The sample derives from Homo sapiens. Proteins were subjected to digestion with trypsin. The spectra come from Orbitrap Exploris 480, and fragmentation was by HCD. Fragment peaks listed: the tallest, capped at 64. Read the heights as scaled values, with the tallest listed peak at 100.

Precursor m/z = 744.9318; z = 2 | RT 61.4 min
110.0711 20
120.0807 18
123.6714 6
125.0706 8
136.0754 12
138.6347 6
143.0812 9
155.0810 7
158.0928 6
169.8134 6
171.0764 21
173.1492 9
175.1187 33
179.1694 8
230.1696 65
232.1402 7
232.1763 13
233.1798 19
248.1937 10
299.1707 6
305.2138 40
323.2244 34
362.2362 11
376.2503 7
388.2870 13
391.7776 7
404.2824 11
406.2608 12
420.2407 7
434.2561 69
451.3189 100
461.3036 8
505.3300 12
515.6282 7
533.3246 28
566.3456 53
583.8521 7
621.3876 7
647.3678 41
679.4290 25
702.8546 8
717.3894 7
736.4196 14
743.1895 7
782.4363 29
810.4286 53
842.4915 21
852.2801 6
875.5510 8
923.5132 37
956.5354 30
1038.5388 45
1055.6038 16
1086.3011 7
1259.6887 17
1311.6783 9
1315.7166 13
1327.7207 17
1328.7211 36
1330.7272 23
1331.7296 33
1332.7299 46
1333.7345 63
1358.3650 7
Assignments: y1 +K[TMTpro] = 451.3189 | y2 +D = 566.3456 | y3 +I = 679.4290 | y4 +Y = 842.4915 | y5 +N = 956.5354 | y6 +V = 1055.6038 | b1 +[TMTpro]-E = 434.2561 | b2 +V = 533.3246 | b3 +N = 647.3678 | b4 +Y = 810.4286 | b5 +I = 923.5132 | b6 +D = 1038.5388 | a1 = 406.2608 | a2 = 505.3300 | a4 = 782.4363 | precursor-NH3++ = 736.4196 | immonium Y = 136.0754 | intact tag = 305.2138
First choice: [TMTpro]-EVNYIDK[TMTpro]
Reliability: 0.99
Mods: a TMTpro tag on the N-terminus and a TMTpro tag on K7; Formula: C55[13C]14H111N11[15N]4O20; Backbone bonds with an ion: 6 of 6; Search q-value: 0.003; Source protein: Quinone oxidoreductase (CRYZ, Q08257); Residues: 202-208; Organism: Homo sapiens; Residues the ladder does not order: none